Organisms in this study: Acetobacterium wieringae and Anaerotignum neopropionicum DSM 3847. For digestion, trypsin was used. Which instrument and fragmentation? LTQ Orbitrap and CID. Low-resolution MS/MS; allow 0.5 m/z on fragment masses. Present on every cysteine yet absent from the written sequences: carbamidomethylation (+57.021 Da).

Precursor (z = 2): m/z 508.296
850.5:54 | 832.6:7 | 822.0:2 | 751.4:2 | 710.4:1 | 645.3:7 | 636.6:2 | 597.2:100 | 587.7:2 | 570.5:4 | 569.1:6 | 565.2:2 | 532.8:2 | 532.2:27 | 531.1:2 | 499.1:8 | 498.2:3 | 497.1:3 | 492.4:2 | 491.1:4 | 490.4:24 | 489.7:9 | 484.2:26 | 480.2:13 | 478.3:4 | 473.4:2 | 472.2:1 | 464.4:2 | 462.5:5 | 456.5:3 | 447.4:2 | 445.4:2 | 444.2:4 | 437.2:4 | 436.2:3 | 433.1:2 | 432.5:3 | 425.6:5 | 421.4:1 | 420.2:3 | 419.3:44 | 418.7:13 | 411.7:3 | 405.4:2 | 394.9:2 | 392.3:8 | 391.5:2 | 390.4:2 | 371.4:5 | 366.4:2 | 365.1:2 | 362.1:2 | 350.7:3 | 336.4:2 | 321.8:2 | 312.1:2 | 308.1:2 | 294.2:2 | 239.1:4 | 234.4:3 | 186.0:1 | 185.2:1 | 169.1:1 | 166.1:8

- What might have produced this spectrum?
  IAGELLPGVF
Reliability: 99%

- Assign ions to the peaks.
  y1: 166.1
b4: 371.4
y4: 419.3
y4+i: 420.2
b5: 484.2
y5: 532.2
b6: 597.2
y6: 645.3
b8: 751.4
b9-H2O: 832.6
b9: 850.5

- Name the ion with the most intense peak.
  mz=597.2; ion=b6; description=the first 6 residues (IAGELL), charge 1+

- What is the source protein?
  Pyruvate:ferredoxin oxidoreductase (nifJ, A0A1F2PLS7, Acetobacterium wieringae), residues 100 to 109.